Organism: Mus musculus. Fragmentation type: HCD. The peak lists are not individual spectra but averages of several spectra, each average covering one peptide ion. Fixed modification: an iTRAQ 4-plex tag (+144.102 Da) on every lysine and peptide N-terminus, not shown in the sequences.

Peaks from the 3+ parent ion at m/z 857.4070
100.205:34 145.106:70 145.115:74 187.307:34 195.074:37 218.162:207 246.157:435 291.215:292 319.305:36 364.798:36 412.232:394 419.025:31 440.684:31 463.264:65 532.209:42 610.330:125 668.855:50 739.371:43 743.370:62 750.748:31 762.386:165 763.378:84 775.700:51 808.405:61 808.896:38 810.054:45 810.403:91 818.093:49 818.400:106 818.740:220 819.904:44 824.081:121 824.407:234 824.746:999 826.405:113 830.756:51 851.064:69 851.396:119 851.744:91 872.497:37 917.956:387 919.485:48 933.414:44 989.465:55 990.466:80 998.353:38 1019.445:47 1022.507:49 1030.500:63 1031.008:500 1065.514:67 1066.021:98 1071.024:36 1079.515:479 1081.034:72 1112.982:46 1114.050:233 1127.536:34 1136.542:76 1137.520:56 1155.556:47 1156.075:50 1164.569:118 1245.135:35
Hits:
1) TPS[Phospho]PEPVDKDFYSEFGDK, 0.99
Mods: phosphorylation on S3
Calculated monoisotopic mass: 2569.1991 Da
Share of listed intensity explained: 62%
Backbone bonds with an ion: 12 of 17
Protein's organism: Mus musculus
Ion assignments: 145.106 (tag ion); 218.162 (a1+); 246.157 (b1+); 291.215 (y1+); 412.232 (b3-H3PO4+); 463.264 (y3+); 610.330 (y4+); 668.855 (b10-H3PO4++); 739.371 (y5+); 762.386 (y10++); 775.700 (y17+++); 808.405 (y6-H2O+); 819.904 (y11++); 824.746 (precursor-H3PO4+++); 826.405 (y6+); 851.396 (precursor-H2O+++); 851.744 (precursor-NH3+++); 917.956 (y13++); 989.465 (y7+); 1022.507 (y15-NH3++); 1031.008 (y15++); 1065.514 (y16-H3PO4++); 1066.021 (y16-H3PO4++ iso1); 1114.050 (y17-H3PO4++); 1136.542 (y8+)